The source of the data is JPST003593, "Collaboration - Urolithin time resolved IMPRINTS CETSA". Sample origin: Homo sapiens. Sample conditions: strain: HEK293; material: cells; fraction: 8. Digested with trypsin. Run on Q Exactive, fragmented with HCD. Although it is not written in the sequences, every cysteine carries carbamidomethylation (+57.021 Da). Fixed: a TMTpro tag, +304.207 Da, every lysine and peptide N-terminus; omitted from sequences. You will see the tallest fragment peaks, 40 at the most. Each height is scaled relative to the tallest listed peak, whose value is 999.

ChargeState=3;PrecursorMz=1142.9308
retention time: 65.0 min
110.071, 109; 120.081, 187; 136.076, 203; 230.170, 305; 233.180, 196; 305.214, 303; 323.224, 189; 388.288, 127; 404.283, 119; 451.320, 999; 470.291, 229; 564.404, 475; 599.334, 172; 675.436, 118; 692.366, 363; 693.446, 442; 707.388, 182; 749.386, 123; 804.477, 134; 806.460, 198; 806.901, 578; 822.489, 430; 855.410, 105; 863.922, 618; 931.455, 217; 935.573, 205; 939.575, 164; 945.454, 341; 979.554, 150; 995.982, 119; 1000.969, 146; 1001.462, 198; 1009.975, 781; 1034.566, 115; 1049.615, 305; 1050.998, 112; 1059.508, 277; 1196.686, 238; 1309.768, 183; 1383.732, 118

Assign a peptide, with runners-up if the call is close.
SKDEEADNDNYEVLFNLEELK
Certainty: very strong
Other possibilities: nothing close

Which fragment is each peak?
{"y1": 451.320, "y2": 564.404, "y3": 693.446, "y4": 822.489, "y5": 935.573, "y6": 1049.615, "y7": 1196.686, "y8": 1309.768, "b3": 939.575, "b3²⁺": 470.291, "b5²⁺": 599.334, "b7": 1383.732, "b7²⁺": 692.366, "b8²⁺": 749.386, "b9²⁺": 806.901, "b10²⁺": 863.922, "b11²⁺": 945.454, "b12²⁺": 1009.975, "b13²⁺": 1059.508, "y3-H2O": 675.436, "y4-H2O": 804.477, "b10-NH3²⁺": 855.410, "b12-H2O²⁺": 1000.969, "b12-NH3²⁺": 1001.462, "b13-NH3²⁺": 1050.998, "F immonium": 120.081, "Y immonium": 136.076, "intact tag": 305.214}

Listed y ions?
y1, y2, y3, y4, y5, y6, y7 and y8.

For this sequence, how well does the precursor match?
That is an error of +1.3 ppm, since the calculated m/z is 1142.9293.

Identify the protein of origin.
Prolyl endopeptidase-like (PREPL, Q4J6C6), residues 132 to 152.